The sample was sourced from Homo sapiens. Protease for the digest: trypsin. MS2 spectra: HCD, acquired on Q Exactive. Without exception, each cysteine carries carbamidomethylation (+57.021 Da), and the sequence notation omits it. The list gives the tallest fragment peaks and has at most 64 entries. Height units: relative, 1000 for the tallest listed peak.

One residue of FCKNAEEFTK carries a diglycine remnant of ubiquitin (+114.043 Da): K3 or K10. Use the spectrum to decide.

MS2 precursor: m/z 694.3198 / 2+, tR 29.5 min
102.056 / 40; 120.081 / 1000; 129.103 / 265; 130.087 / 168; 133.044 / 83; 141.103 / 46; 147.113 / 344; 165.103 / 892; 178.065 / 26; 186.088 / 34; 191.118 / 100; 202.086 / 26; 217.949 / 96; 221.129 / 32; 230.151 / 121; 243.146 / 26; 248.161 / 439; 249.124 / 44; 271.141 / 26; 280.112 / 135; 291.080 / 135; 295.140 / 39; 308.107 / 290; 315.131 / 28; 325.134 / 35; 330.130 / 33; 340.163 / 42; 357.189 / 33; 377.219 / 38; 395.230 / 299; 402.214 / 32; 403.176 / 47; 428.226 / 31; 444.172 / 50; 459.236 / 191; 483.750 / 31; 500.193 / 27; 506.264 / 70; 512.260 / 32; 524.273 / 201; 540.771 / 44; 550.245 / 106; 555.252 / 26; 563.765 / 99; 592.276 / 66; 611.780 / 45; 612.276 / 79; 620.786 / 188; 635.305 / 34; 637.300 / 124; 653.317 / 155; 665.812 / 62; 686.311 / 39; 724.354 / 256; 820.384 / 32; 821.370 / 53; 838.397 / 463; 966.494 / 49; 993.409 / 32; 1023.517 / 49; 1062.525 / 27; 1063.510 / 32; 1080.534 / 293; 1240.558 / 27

There is a fit between y1 at 147.113, y2 at 248.161 and y3 at 395.230 and K3, and none between y1 at 147.113, y2 at 248.161 and y3 at 395.230 and K10. The site turns out to be K3: FCK[+114.0429]NAEEFTK.

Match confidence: 99%
Ion assignments:
102.056	E immonium
120.081	F immonium
129.103	y1-H2O
130.087	y1-NH3
133.044	C(cam) immonium
147.113	y1
186.088	internal NA
221.129	internal FT-CO
230.151	y2-H2O
248.161	y2
249.124	internal FT
280.112	a2
308.107	b2
315.131	internal NAE
330.130	internal AEE
357.189	internal K[+114.0429]N
377.219	y3-H2O
395.230	y3
403.176	internal CK[+114.0429]
428.226	internal K[+114.0429]NA
444.172	internal NAEE
506.264	y4-H2O
524.273	y4
540.771	y8(2+)
550.245	b3
611.780	y9-H2O(2+)
612.276	y9-NH3(2+)
620.786	y9(2+)
635.305	y5-H2O
653.317	y5
724.354	y6
820.384	y7-H2O
821.370	y7-NH3
838.397	y7
993.409	b7
1062.525	y8-H2O
1063.510	y8-NH3
1080.534	y8
1240.558	y9